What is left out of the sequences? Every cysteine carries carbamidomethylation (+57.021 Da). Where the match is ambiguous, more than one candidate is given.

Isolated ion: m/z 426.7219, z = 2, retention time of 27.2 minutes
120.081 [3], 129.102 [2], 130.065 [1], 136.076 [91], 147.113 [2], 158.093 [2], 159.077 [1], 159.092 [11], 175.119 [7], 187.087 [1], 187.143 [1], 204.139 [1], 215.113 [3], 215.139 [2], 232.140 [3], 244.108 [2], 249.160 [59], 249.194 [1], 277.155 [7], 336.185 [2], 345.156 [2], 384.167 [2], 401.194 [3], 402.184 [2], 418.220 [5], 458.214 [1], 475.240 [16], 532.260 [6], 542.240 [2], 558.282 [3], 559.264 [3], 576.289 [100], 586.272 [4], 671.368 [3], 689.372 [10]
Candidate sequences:
1. YITGWGR 0.99
PTMs: none
Elemental formula: C40H57N11O10
Monoisotopic mass: 851.4290 Da
Neutral mass: 851.429 Da
Termini: one end was not made by the enzyme
Order not fixed by the main ion series: none
Identified fragments:
  136.076 Y immonium
  158.093 y1-NH3
  159.077 internal TG
  159.092 W immonium
  175.119 y1
  187.143 internal IT-CO
  215.113 y2-NH3
  215.139 internal IT
  232.140 y2
  244.108 internal GW
  249.160 a2
  277.155 b2
  336.185 y6-H2O++
  345.156 internal TGW
  401.194 y3-NH3
  418.220 y3
  458.214 y4-NH3
  475.240 y4
  558.282 y5-H2O
  559.264 y5-NH3
  576.289 y5
  671.368 y6-H2O
  689.372 y6

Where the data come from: Organism of origin: Homo sapiens. Proteins were digested with trypsin. Spectra were recorded on Orbitrap Exploris 480 using HCD fragmentation.